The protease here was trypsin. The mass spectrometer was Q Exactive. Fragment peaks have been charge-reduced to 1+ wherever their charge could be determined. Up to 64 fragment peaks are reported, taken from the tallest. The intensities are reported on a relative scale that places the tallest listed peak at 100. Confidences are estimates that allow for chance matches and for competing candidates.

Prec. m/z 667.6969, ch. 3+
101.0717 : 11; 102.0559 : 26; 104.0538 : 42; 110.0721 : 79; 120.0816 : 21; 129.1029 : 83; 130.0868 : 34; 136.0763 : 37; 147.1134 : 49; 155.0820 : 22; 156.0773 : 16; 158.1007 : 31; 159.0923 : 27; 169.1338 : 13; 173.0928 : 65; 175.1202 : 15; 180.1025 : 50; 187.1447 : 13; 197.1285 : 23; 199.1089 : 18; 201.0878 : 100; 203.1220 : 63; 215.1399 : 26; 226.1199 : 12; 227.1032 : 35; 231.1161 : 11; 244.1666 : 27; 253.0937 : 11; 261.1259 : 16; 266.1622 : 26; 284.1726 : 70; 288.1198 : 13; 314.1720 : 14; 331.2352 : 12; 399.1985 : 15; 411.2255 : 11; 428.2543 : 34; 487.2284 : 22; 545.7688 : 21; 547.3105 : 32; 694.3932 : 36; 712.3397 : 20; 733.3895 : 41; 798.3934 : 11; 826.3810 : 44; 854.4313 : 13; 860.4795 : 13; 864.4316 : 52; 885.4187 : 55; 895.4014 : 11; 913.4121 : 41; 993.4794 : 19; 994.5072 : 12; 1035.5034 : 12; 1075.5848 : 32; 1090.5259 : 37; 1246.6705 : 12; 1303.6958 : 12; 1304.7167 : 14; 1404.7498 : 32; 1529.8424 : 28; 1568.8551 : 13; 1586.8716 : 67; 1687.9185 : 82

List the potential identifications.
AEITGPDGTRLPVPVVDHK - 99%

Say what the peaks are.
y1 147.1134 | y2 284.1726 | y3 399.1985 | y6 694.3932 | y14 1529.8424 | y15 1586.8716 | y16 1687.9185 | b2 201.0878 | b3 314.1720 | b14 1404.7498 | y1-H2O 129.1029 | y1-NH3 130.0868 | y2-H2O 266.1622 | y15-H2O 1568.8551 | a2 173.0928 | internal PVVD 411.2255 | Imm-E 102.0559 | Imm-H 110.0721

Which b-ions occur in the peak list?
b2, b3 and b14.